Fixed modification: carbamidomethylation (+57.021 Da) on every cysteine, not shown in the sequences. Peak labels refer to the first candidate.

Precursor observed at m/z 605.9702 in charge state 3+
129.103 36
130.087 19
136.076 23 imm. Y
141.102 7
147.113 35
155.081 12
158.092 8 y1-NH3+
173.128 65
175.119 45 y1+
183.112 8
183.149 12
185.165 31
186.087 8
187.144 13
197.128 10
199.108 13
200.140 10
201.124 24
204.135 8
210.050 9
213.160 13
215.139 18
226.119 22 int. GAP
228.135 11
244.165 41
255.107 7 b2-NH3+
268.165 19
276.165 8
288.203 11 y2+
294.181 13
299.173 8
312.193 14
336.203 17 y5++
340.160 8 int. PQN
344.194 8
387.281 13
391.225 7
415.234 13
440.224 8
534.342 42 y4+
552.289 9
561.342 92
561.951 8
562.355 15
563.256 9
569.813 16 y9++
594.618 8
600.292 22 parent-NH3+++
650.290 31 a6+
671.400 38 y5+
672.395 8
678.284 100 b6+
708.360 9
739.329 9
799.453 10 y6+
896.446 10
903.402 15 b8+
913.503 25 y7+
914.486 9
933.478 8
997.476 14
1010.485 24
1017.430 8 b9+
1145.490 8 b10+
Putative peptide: DRDYGAPQNQHFVLR (very strong)
Mods: none; Elemental formula: C79H118N26O24; Precursor error: +4.1 ppm; Share of listed intensity explained: 38%; Bonds covered: 7 of 14; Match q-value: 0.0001; Organism: Caenorhabditis elegans; Measured neutral mass: 1814.889 Da; Order not fixed by the main ion series: D1-A6, P7-Q8, F12-V13

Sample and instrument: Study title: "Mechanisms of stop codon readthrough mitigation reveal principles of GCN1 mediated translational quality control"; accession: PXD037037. Species in the dataset: Caenorhabditis elegans and Homo sapiens. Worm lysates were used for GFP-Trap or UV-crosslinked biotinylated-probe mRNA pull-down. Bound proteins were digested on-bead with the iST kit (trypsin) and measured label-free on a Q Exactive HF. Digestion protease: trypsin. Acquisition details: instrument Q Exactive HF, fragmentation HCD.